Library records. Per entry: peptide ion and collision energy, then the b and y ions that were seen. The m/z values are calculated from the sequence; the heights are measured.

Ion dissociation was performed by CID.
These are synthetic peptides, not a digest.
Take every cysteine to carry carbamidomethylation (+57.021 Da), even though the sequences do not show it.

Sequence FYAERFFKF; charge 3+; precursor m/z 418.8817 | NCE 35
311.139=8.0 <b2>
437.235=2.0 <y6++>
472.753=100.0 <y7++>
554.285=21.0 <y8++>

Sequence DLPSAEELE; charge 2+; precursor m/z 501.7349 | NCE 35
148.060=24.0 <y1>
229.118=21.0 <b2>
261.145=27.0 <y2>
326.171=4.0 <b3>
390.187=60.0 <y3>
413.203=15.0 <b4>
484.240=62.0 <b5>
519.230=35.0 <y4>
590.267=9.0 <y5>
613.283=100.0 <b6>
677.299=11.0 <y6>
742.325=27.0 <b7>
774.352=49.0 <y7>
855.409=81.0 <b8>

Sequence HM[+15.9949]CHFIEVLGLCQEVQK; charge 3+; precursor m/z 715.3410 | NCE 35
275.171=8.0 <y2>
285.102=2.0 <b2>
291.599=2.0 <b4++>
316.174=1.0 <y5++>
365.133=4.0 <b5++>
374.240=12.0 <y3>
396.189=5.0 <y6++>
421.675=4.0 <b6++>
445.132=8.0 <b3>
452.731=4.0 <y7++>
481.242=7.0 <y8++>
486.197=29.0 <b7++>
503.282=18.0 <y4>
535.731=97.0 <b8++>
537.784=12.0 <y9++>
582.191=5.0 <b4>
587.318=11.0 <y10++>
592.273=100.0 <b9++>
620.784=77.0 <b10++>
631.341=17.0 <y5>
651.840=26.0 <y11++>
677.326=59.0 <b11++>
708.382=2.0 <y12++>
729.260=4.0 <b5>
757.341=24.0 <b12++>
791.372=46.0 <y6>
821.370=27.0 <b13++>
842.344=5.0 <b6>
850.445=2.0 <y14++>
885.892=38.0 <b14++>
904.456=18.0 <y7>
930.461=1.0 <y15++>
935.426=57.0 <b15++>
961.477=86.0 <y8>
971.386=13.0 <b7>
999.455=81.0 <b16++>
1003.978=2.0 <y16++>
1070.455=11.0 <b8>
1074.561=15.0 <y9>
1173.630=2.0 <y10>
1183.539=6.0 <b9>
1240.560=4.0 <b10>
1302.672=3.0 <y11>
1353.644=2.0 <b11>

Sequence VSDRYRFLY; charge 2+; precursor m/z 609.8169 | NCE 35
182.081=3.0 <y1>
295.165=2.0 <y2>
381.203=3.0 <y5++>
389.204=23.0 <b6++>
458.236=5.0 <b4>
459.253=100.0 <y6++>
462.738=14.0 <b7++>
516.767=7.0 <y7++>
519.280=38.0 <b8++>
560.283=3.0 <y8++>
598.335=4.0 <y4>
761.398=15.0 <y5>
777.400=2.0 <b6>

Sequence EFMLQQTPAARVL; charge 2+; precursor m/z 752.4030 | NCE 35
231.170=3.0 <y2>
277.118=6.0 <b2>
313.703=2.0 <y6++>
364.227=1.0 <y7++>
387.271=20.0 <y3>
408.159=8.0 <b3>
428.256=1.0 <y8++>
458.309=10.0 <y4>
492.285=4.0 <y9++>
521.243=9.0 <b4>
529.346=5.0 <y5>
548.827=9.0 <y10++>
614.348=14.0 <y11++>
626.398=100.0 <y6>
637.322=54.0 <b11++>
649.301=16.0 <b5>
686.856=97.0 <b12++>
687.882=53.0 <y12++>
727.446=41.0 <y7>
777.360=13.0 <b6>
855.505=38.0 <y8>
878.408=36.0 <b7>
975.460=1.0 <b8>
983.563=34.0 <y9>
1046.498=8.0 <b9>
1096.647=15.0 <y10>
1117.535=26.0 <b10>
1227.688=5.0 <y11>
1273.636=9.0 <b11>
1372.704=2.0 <b12>
1374.756=1.0 <y12>

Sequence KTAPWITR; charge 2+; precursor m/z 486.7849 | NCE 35
175.119=1.0 <y1>
230.150=5.0 <b2>
276.167=3.0 <y2>
301.187=6.0 <b3>
336.695=9.0 <y5++>
372.214=6.0 <y6++>
389.251=2.0 <y3>
575.330=3.0 <y4>
672.383=53.0 <y5>
697.403=2.0 <b6>
743.420=58.0 <y6>
798.451=2.0 <b7>
844.468=100.0 <y7>

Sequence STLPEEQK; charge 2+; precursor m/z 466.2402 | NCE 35
189.087=8.0 <b2>
275.171=1.0 <y2>
302.171=6.0 <b3>
315.658=3.0 <y5++>
372.200=30.0 <y6++>
422.724=1.0 <y7++>
533.257=2.0 <y4>
630.309=100.0 <y5>
657.309=1.0 <b6>
743.393=30.0 <y6>
785.368=2.0 <b7>